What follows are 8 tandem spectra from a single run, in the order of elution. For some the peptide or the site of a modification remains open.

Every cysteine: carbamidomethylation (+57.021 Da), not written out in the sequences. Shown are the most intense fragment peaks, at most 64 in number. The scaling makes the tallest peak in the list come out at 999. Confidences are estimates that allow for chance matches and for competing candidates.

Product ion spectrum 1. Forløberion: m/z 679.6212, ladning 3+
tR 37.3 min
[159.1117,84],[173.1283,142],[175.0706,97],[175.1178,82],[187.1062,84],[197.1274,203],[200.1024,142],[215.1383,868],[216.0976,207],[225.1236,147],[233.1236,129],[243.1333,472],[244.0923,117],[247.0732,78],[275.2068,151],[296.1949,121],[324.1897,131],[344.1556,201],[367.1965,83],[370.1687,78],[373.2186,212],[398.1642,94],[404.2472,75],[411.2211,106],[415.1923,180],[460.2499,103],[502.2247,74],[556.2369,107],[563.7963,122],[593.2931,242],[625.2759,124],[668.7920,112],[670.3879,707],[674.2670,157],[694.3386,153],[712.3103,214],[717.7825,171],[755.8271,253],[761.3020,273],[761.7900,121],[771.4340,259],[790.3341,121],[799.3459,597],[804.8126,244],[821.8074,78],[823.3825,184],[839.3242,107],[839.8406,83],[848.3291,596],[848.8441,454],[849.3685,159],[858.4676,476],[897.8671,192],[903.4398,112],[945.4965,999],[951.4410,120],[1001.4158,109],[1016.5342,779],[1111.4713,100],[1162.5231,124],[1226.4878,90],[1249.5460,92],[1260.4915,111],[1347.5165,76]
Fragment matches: 275.21 (y2 +KK), 404.25 (y3 +E), 1001.42 (y8), 1260.49 (y11 +GSD), 1347.52 (y12 +S), 674.27 (y12²⁺), 717.78 (y13²⁺ +S), 761.30 (y14²⁺ +S), 804.81 (y15²⁺ +S), 848.33 (y16²⁺ +S), 897.87 (y17²⁺ +V), 243.13 (b2 +EL), 903.44 (y8-H3PO4), 1162.52 (y11-H3PO4), 1249.55 (y12-H3PO4), 625.28 (y12-H3PO4²⁺), 668.79 (y13-H3PO4²⁺), 712.31 (y14-H3PO4²⁺), 755.83 (y15-H3PO4²⁺), 799.35 (y16-H3PO4²⁺), 839.32 (y16-H2O²⁺), 225.12 (b2-H2O), 324.19 (b3-H2O), 411.22 (b4-H2O), 215.14 (a2), 159.11 (int VS-CO), 175.07 (int SS), 187.11 (int VS)
Sequences that fit:
1. ELVSSSSSGSDS[+79.9663]DSEVEKK: good
2. ELVSSSSSGSDSDS[+79.9663]EVEKK: speculative
The fragments leave the site open.
PTMs: phosphorylation on S12
Formula: C77H130N21O41P
Matched intensity: 44%
From protein: Activated RNA polymerase II transcriptional coactivator p15 (Sub1, A0A8C2LFM7)

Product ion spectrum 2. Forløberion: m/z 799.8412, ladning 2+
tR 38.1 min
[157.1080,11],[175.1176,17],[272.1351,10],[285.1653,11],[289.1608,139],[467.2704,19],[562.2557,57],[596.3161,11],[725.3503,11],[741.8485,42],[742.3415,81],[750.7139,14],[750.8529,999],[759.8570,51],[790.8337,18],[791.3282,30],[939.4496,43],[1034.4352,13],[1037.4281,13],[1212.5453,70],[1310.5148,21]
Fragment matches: 175.12 (y1 +R), 289.16 (y2 +N), 562.26 (y5 +SAD), 1034.44 (y9), 285.17 (b2 +RQ), 1037.43 (b8), 1310.51 (b11 +SAD), 157.11 (y1-H2O), 272.14 (y2-NH3), 467.27 (b4-H3PO4), 596.32 (b5-H3PO4), 725.35 (b6-H3PO4), 939.45 (b8-H3PO4), 1212.55 (b11-H3PO4), 750.85 (precursor-H3PO4²⁺), 790.83 (precursor-H2O²⁺), 791.33 (precursor-NH3²⁺)
Sequences that fit:
1. RQIS[+79.9663]EEVDSADNR: firm
PTMs: phosphorylation on S4
Formula: C59H100N21O29P
Matched intensity: 89%

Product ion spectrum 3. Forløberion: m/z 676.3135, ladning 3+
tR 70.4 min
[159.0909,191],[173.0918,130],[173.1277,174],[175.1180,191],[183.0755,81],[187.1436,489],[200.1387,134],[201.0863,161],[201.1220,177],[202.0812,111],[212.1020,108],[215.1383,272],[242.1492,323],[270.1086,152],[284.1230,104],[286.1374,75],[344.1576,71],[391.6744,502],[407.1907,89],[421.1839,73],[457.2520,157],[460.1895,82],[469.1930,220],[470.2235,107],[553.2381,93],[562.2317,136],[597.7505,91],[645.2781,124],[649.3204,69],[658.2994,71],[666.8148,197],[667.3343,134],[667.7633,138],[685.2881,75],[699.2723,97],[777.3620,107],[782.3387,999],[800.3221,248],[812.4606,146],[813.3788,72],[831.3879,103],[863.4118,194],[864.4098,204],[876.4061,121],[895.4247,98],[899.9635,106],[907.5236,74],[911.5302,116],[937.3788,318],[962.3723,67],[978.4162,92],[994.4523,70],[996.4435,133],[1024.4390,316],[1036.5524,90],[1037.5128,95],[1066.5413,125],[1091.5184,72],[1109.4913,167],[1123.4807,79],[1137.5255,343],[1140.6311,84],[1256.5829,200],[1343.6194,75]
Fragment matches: 685.29 (y5), 782.34 (y6 +P), 391.67 (y6²⁺), 895.42 (y7 +I), 1256.58 (y10 +PYT), 1343.62 (y11 +S), 863.41 (y15²⁺), 201.09 (b2 +EA), 777.36 (y13-H2O²⁺), 183.08 (b2-H2O), 284.12 (b3-H2O), 173.09 (a2), 270.11 (int PGD), 286.14 (int GDI), 470.22 (int PGDIS)
Sequences that fit:
1. EATPGDISPYTIPEEDRH: good
PTMs: none
Formula: C87H131N23O33
Matched intensity: 30%

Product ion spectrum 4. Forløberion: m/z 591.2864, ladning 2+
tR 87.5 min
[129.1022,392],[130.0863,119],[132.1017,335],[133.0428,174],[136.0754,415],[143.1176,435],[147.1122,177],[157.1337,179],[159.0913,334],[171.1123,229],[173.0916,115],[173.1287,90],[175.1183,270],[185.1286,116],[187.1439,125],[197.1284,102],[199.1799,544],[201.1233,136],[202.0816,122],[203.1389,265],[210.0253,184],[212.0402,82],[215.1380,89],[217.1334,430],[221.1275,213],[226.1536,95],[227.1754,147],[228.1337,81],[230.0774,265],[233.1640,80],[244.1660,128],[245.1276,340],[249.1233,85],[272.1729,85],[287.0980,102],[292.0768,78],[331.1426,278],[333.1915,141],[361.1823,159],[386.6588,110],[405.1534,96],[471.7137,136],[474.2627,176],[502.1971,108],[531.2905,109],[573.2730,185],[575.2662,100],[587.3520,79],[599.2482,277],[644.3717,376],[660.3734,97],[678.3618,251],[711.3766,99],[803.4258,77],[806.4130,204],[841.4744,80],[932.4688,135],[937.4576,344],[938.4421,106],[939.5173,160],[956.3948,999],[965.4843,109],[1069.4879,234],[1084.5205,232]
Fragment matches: 175.12 (y1 +R), 531.29 (y5), 806.41 (y7 +QF), 937.46 (y8 +M), 1084.52 (y9 +F), 245.13 (b2 +PF), 217.13 (a2)
Sequences that fit:
1. PFMQFIEGGR: good
PTMs: none
Formula: C54H80N14O14S
Matched intensity: 15%

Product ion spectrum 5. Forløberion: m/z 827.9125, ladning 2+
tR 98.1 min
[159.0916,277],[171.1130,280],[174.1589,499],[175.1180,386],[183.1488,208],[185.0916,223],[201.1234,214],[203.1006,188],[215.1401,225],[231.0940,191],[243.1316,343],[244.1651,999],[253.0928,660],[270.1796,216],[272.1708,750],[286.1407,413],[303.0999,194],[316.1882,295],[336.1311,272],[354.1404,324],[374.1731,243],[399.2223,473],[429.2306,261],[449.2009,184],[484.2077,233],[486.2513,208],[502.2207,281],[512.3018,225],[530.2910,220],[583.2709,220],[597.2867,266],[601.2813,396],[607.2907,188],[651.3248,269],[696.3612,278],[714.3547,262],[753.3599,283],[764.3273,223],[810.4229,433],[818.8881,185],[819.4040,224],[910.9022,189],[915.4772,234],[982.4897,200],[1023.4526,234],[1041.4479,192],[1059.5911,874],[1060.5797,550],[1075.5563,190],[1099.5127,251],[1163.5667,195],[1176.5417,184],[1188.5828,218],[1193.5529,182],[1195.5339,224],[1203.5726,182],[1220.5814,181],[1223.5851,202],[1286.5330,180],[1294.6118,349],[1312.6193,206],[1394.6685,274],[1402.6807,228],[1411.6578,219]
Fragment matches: 244.17 (y2 +PK), 915.48 (y8), 253.09 (b2 +DH), 354.14 (b3 +T), 1041.45 (b8), 1312.62 (b11 +ISA), 1411.66 (b12 +V), 336.13 (b3-H2O), 1023.45 (b8-H2O), 1294.61 (b11-H2O), 819.40 (precursor-NH3²⁺), 159.09 (W immonium)
Sequences that fit:
1. DHTICLWDISAVPK: speculative

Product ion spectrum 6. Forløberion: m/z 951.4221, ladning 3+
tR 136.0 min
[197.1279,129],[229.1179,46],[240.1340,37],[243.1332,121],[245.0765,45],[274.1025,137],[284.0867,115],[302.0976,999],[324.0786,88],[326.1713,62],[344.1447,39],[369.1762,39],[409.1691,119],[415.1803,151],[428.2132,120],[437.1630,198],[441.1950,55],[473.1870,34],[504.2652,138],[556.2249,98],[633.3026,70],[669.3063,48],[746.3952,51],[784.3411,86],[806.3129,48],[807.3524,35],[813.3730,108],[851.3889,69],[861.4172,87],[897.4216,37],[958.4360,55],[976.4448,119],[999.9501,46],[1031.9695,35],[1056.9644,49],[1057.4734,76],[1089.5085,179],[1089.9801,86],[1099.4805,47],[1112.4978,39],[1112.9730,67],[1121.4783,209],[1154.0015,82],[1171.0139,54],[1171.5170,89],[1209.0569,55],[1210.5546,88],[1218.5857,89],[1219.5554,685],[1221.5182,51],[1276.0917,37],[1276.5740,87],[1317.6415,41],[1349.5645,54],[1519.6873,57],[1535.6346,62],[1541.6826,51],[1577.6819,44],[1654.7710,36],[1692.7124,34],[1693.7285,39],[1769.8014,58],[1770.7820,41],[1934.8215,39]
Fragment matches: 504.27 (y4), 633.30 (y5 +E), 746.40 (y6 +L), 861.42 (y7 +D), 976.44 (y8 +D), 1218.59 (y10 +EL), 1317.64 (y11 +V), 1519.69 (y13 +SD), 1769.80 (y15 +D[+21.9819]L), 1056.96 (y18²⁺ +DDI), 1121.48 (y19²⁺ +E), 1171.01 (y20²⁺ +V), 1219.56 (y21²⁺ +P), 1276.09 (y22²⁺ +L), 302.10 (b3 +DGE), 415.18 (b4 +L), 1535.63 (b14), 243.13 (y2-H2O), 958.44 (y8-H2O), 1112.50 (y19-H2O²⁺), 1112.97 (y19-NH3²⁺), 1210.55 (y21-H2O²⁺), 284.09 (b3-H2O), 274.10 (a3), 197.13 (int PV), 229.12 (int VE), 245.08 (int ED), 326.17 (int PVE), 344.14 (int VED), 441.20 (int PVED), 473.19 (int EDDI), 556.22 (int PVEDD), 669.31 (int PVEDDI), 1057.47 (y18²⁺+i), 1171.52 (y20²⁺+i)
Sequences that fit:
1. DGELPVEDDIDLSDVELDDLEKDEL, carrying a sodium ion in place of a proton (+21.982 Da) at an undetermined site: good

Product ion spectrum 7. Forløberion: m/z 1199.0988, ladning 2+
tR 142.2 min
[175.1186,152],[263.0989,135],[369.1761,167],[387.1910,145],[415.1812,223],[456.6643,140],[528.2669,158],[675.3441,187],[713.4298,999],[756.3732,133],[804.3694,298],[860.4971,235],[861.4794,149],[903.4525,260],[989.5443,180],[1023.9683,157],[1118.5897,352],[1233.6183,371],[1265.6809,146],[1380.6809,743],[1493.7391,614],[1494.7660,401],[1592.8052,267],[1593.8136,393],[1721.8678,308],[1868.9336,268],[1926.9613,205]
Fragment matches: 175.12 (y1 +R), 713.43 (y7), 860.50 (y8 +F), 989.54 (y9 +E), 1118.59 (y10 +E), 1233.62 (y11 +D), 1380.68 (y12 +F), 1493.74 (y13 +L), 1592.81 (y14 +V), 1721.87 (y15 +E), 1868.93 (y16 +F), 415.18 (b4), 528.27 (b5 +L), 675.34 (b6 +F), 804.37 (b7 +E), 903.45 (b8 +V), 1593.81 (y14+i)
Sequences that fit:
1. EADVLFEVLFDEEFPGGLTIR at M+1: firm
PTMs: none
Formula: C111H166N24O35
Matched intensity: 77%
From protein: 5'-3' exoribonuclease 1 (Xrn1, G3GSY8)

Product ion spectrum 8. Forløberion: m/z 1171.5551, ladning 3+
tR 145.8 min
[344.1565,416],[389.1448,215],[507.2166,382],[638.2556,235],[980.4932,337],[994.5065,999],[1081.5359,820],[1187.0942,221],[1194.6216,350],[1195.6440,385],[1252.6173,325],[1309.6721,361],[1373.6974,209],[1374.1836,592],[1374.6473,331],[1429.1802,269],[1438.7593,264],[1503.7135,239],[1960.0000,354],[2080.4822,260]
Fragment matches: 994.51 (y9), 1081.54 (y10 +S), 1194.62 (y11 +L), 1960.00 (y17), 980.49 (y17²⁺), 1187.09 (y21²⁺), 1252.62 (y22²⁺ +M), 1373.70 (y24²⁺ +EL), 344.16 (b3 +TQN), 507.22 (b4 +Y), 638.26 (b5 +M), 1429.18 (y25-NH3²⁺)
Sequences that fit:
1. TQNYMQELMENAVFTFEQLLSPHLQGEASR at M+1: fair
2. TQNYMQ[+0.9840]ELMENAVFTFEQLLSPHLQGEASR: speculative
Either deamidation, or the instrument picked a heavier isotope.
From protein: Niban apoptosis regulator 1 (Niban1, G3H9S0)

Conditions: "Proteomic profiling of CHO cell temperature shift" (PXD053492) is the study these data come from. The sample was prepared from Cricetulus griseus. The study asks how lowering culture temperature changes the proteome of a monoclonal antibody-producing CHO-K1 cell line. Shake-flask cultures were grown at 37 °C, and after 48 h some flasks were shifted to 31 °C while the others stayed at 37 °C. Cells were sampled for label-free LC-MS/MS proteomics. The protease used was trypsin. Fragmentation by HCD; spectra measured on Orbitrap Eclipse.